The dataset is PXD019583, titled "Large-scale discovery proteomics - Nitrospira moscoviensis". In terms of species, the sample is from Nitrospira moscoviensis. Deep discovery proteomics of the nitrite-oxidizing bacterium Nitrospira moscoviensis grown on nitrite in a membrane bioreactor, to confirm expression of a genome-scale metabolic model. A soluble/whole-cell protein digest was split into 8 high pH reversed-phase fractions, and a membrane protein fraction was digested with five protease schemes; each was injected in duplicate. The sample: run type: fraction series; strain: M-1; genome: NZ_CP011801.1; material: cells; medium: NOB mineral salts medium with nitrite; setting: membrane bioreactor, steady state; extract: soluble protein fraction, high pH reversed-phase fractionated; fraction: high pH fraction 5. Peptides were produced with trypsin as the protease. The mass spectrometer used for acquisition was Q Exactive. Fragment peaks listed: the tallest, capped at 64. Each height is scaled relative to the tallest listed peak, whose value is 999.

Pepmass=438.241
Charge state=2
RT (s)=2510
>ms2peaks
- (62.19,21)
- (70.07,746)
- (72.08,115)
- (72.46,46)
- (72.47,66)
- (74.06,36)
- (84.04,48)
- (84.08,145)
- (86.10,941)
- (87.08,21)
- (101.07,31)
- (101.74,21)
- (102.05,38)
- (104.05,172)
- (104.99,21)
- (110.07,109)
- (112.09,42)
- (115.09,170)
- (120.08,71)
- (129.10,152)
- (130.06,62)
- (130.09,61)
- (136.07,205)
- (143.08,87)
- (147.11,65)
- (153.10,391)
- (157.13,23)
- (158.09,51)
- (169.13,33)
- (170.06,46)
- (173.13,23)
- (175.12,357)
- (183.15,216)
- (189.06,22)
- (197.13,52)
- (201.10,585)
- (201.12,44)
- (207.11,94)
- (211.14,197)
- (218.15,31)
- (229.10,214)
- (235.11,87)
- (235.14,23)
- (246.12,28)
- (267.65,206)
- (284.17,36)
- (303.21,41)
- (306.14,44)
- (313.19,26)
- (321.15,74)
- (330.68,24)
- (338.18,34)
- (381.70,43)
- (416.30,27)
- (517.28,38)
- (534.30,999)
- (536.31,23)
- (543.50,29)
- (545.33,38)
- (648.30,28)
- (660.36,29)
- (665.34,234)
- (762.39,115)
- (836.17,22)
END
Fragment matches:
- 175.12: y1
- 338.18: y2
- 534.30: y4
- 267.65: y4++
- 665.34: y5
- 762.39: y6
- 381.70: y6++
- 211.14: b2
- 158.09: y1-NH3
- 321.15: y2-NH3
- 517.28: y4-NH3
- 183.15: a2
- 169.13: int(PV-CO)
- 197.13: int(PV)
- 201.10: int(PM-CO)
- 229.10: int(PM)
- 70.07: Imm-P
- 72.08: Imm-V
- 86.10: Imm-L/I
- 104.05: Imm-M
- 112.09: Imm-R-NH3
- 136.07: Imm-Y
Proposed peptide: LPMPVYR
Match probability: 99%
Calculated mass: 874.4735 Da | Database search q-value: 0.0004 | Taxon: Nitrospira moscoviensis | Residues whose order the peaks leave open: P4-V5